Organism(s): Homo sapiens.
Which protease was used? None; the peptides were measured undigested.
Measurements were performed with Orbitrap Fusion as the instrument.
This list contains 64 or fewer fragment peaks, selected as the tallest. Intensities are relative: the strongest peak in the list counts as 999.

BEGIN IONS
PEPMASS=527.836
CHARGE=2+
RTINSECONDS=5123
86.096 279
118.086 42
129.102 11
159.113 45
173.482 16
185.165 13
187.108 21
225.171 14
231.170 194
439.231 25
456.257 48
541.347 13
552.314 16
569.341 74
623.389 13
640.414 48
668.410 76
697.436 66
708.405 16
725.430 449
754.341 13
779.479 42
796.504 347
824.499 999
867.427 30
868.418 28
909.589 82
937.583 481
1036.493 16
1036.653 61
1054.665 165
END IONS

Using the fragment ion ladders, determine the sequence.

The precursor ion at m/z 527.836 carries charge 2+, so its neutral mass is 1053.657 Da.

Reading from the N-terminal end, the b series starts at a proton (1.007):
b? 456.257: +455.250 = residues not identified by this step
b? 569.341: +113.084 = L/I
b? 668.410: +99.069 = V
b? 725.430: +57.020 = G
b? 824.499: +99.069 = V
b? 937.583: +113.084 = L/I
MH+ minus water minus the last b ion: 99.07 = V

That gives [455.250 Da]LVGVLV; these steps do not settle the rest. Any L could be I.

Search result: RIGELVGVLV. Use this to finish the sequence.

- RIGE: calculated 455.249, observed 455.250
Total: 1053.655 Da calculated, 1053.657 Da from the precursor.

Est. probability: 99%
Ions assigned:
m/z 118.086: y1
m/z 231.170: y2
m/z 456.257: b4
m/z 569.341: b5
m/z 668.410: b6
m/z 725.430: b7
m/z 824.499: b8
m/z 937.583: b9
m/z 439.231: b4-NH3
m/z 552.314: b5-NH3
m/z 708.405: b7-NH3
m/z 541.347: a5
m/z 640.414: a6
m/z 697.436: a7
m/z 796.504: a8
m/z 909.589: a9
m/z 1054.665: precursor
m/z 86.096: imm. L/I